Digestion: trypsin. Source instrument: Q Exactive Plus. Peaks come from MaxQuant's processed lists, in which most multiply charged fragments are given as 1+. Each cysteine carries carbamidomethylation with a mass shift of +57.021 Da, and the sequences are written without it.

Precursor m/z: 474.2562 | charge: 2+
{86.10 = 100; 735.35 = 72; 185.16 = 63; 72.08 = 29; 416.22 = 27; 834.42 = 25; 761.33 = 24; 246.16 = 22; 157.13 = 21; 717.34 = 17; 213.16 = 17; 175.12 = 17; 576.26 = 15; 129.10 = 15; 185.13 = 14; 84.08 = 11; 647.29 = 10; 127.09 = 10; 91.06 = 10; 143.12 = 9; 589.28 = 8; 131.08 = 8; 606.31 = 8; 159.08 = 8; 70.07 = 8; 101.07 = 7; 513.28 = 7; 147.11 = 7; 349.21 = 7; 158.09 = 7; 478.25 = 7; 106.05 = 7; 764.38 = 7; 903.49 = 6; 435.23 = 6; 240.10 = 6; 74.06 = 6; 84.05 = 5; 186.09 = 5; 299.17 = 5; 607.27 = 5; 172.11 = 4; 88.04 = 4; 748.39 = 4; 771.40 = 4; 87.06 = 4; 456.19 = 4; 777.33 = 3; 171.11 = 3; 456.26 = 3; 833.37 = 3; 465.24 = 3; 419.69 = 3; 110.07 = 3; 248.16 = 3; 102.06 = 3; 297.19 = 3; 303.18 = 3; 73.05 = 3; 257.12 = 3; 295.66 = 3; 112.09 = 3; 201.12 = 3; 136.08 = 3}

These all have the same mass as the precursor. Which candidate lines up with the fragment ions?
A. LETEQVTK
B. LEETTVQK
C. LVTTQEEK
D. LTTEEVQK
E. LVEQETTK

Result: E, LVEQETTK. The b and y ion matches total 3 for A, 2 for B, 4 for C, 2 for D and 8 for E.

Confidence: 99%
Marked peaks: 72.08 imm(V), 74.06 imm(T), 84.05 imm(E-H2O), 84.08 imm(K-NH3), 86.10 imm(L/I), 101.07 imm(Q), 102.06 imm(E), 129.10 y1-H2O, 147.11 y1, 185.16 a2, 213.16 b2, 248.16 y2, 349.21 y3, 478.25 y4, 589.28 y5-NH3, 606.31 y5, 717.34 y6-H2O, 735.35 y6, 834.42 y7